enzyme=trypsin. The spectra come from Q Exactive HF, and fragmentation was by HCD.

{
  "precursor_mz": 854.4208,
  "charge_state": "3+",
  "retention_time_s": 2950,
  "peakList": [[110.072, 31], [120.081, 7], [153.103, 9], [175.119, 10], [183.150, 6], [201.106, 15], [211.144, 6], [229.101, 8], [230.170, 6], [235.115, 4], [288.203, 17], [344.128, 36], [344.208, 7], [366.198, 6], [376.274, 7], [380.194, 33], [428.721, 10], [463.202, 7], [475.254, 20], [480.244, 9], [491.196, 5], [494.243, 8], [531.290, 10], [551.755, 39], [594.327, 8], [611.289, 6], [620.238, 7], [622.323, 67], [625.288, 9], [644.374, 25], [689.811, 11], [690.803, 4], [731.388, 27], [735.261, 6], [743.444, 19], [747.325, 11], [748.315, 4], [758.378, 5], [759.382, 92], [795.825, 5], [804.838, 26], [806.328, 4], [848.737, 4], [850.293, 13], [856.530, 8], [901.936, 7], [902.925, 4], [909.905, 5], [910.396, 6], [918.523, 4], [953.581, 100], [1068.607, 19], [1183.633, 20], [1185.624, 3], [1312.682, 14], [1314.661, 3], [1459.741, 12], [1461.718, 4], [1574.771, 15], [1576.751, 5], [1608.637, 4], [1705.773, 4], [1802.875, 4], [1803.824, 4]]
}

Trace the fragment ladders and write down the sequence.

Neutral precursor mass: 2560.241 Da, from m/z 854.4208 at charge 3+.

y ladder, starting at 19.018 for water plus a proton, read from the C-terminus:
y1 175.119: +156.101 = R
y2 288.203: +113.084 = L/I
y4 531.290: +243.087 = perhaps D + Q, or E + N, or G + W (order unknown)
y5 644.374: +113.084 = L/I
y6 743.444: +99.070 = V
y7 856.530: +113.086 = L/I
y8 953.581: +97.051 = P
y9 1068.607: +115.026 = D
y10 1183.633: +115.026 = D
y11 1312.682: +129.049 = E
y12 1459.741: +147.059 = F
y13 1574.771: +115.030 = D
y15 1802.875: +228.104 = perhaps D + L/I, or E + V, or M + P, or N + N (order unknown)
Last y ion to whole peptide (MH+): 758.37 = a gap (residues unknown)

From the N-terminus, the b series, with one proton (1.007) as its origin:
b2 475.254: +474.247 = perhaps M + N, after taking off the terminal +229.16 (order unknown)
b3 622.323: +147.069 = F
b4 759.382: +137.059 = H

Combined: [474.247]FH[228.104]DFEDDPLVL[243.087]LR. These steps give only the mass of each gap. Leu and Ile weigh the same, so both are written L.

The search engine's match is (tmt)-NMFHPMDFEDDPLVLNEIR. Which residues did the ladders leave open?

- (tmt)-NM: calculated 474.246, observed 474.247
- PM: calculated 228.093, observed 228.104
- NE: calculated 243.086, observed 243.087
The peptide's calculated mass is 2560.229 Da.

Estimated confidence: firm, 99%
Assigned peaks: 110.072 [imm(H)]; 120.081 [imm(F)]; 175.119 [y(1)]; 183.150 [PL-CO internal]; 201.106 [PM-CO internal]; 211.144 [PL internal]; 229.101 [PM internal]; 230.170 [tag ion]; 288.203 [y(2)]; 344.128 [PMD internal]; 380.194 [b(4)++]; 428.721 [b(5)++]; 475.254 [b(2)]; 491.196 [PMDF internal]; 494.243 [b(6)++]; 531.290 [y(4)]; 551.755 [b(7)++]; 594.327 [a(3)]; 620.238 [PMDFE internal]; 622.323 [b(3)]; 625.288 [b(8)++]; 644.374 [y(5)]; 689.811 [b(9)++]; 731.388 [a(4)]; 735.261 [PMDFED internal]; 743.444 [y(6)]; 747.325 [b(10)++]; 759.382 [b(4)]; 795.825 [b(11)-H2O++]; 804.838 [b(11)++]; 848.737 [p-NH3+++]; 856.530 [y(7)]; 901.936 [y(15)++]; 909.905 [b(13)++]; 953.581 [y(8)]; 1068.607 [y(9)]; 1183.633 [y(10)]; 1312.682 [y(11)]; 1459.741 [y(12)]; 1574.771 [y(13)]; 1802.875 [y(15)]